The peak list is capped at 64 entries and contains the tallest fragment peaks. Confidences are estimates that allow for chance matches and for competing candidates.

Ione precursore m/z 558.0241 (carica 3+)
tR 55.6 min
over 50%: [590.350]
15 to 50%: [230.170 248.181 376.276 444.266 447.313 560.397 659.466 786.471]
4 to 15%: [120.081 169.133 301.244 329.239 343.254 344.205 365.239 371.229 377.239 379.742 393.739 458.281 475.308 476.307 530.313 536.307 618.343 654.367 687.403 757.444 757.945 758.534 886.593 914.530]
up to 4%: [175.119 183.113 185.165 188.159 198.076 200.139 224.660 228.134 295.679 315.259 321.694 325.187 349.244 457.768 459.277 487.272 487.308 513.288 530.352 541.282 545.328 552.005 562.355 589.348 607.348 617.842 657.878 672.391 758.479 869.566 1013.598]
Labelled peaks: b3 = 590.350, y2 = 447.313, cleaved tag = 230.170, y3 = 560.397, y1 = 376.276, b5 = 786.471, y4 = 659.466, b2 = 476.307, b6 = 914.530, b1 = 377.239, y5 = 758.534, y6 = 886.593, b4 = 687.403, Imm-F = 120.081, internal VQ-CO = 200.139, a5 = 758.479, a3 = 562.355, internal PVQ = 325.187, y6-NH3 = 869.566, internal VQ = 228.134, a1 = 349.244, b7 = 1013.598
Putative peptide: (tmt)-FVNPVQVVLAK(tmt) (99%)
Elemental formula: C74[13C]8H136N16[15N]2O18
Theoretical neutral mass: 1671.0489 Da
Precursor mass error: +0.9 ppm
Bond coverage: 10 of 10
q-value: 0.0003
Stretches of unproven order: none

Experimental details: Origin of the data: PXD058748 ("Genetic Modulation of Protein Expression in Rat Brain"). The sample was prepared from Rattus norvegicus. Conditions of this sample: material: whole brain. Proteolytic enzyme: trypsin. The peptide ions were fragmented by HCD; the mass spectrometer was Orbitrap Fusion.